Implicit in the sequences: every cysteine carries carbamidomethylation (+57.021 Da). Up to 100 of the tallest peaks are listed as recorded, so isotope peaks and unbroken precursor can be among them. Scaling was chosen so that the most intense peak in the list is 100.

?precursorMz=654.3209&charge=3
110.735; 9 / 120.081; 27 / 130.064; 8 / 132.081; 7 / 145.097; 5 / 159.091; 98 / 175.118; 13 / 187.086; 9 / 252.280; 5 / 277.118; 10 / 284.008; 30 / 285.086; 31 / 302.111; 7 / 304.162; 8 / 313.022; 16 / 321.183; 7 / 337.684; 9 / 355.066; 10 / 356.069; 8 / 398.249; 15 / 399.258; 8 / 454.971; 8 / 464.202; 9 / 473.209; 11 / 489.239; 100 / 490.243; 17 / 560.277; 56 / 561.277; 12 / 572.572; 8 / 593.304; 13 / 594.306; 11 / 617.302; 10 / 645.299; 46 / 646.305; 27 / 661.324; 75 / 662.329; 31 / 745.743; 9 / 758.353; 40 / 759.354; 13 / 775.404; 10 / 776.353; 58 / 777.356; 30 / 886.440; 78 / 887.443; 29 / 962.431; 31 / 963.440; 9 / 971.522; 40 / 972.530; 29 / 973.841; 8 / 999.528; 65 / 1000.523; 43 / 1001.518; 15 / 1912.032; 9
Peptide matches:
1. (ac)-DRLVTMQIWDTAGQER (confidence 0.99)
Modified residues: acetylation on the N-terminus | Formula: C83H133N25O28S | Precursor mass error: -3.3 ppm | Share of listed intensity explained: 62% | Cleavages seen: 8 of 15 | Protein match: Ras-related protein Rab-7a (RAB7A, P51149) | Location: 54-69
Assigned peaks:
imm W: 159.09
y1: 175.12
internal WD: 302.11
y2: 304.16
y8-NH3²⁺: 473.21
y4: 489.24
y4+i: 490.24
y5: 560.28
y5+i: 561.28
b9²⁺: 593.30
y6: 661.32
y6+i: 662.33
y7: 776.35
y7+i: 777.36
b7: 886.44
b7+i: 887.44
y8: 962.43
y8+i: 963.44
b8: 999.53
b8+i: 1000.52
b8+2i: 1001.52

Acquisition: The sample under study is from Homo sapiens. MS/MS fragmentation: HCD.